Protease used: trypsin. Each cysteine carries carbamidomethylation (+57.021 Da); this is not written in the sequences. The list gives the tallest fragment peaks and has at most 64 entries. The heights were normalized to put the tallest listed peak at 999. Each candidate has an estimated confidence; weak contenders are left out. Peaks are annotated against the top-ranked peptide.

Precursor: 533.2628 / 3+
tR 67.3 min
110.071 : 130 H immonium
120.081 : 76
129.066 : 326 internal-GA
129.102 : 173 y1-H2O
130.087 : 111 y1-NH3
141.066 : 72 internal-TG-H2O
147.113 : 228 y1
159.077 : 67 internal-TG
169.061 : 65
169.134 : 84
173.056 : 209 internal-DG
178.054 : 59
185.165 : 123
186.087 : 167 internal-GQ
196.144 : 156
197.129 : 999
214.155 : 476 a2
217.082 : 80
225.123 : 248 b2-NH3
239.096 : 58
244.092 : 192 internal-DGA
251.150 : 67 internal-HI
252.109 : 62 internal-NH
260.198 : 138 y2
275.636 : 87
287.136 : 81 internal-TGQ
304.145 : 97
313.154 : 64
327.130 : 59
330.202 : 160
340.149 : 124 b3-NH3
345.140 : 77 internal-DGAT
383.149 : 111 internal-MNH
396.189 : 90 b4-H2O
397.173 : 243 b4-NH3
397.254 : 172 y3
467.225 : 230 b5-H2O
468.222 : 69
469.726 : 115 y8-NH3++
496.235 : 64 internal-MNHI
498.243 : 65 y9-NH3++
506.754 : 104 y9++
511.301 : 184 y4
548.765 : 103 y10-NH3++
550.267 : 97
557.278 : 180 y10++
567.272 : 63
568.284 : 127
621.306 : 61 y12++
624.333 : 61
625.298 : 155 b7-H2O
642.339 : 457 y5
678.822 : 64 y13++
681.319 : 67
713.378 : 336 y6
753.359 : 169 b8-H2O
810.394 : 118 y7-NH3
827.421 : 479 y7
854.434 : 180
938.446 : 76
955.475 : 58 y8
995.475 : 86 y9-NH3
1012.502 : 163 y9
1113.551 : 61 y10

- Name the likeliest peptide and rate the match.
  QIDGATGQNAMNHIK
Reliability: confident
Other possibilities: n/a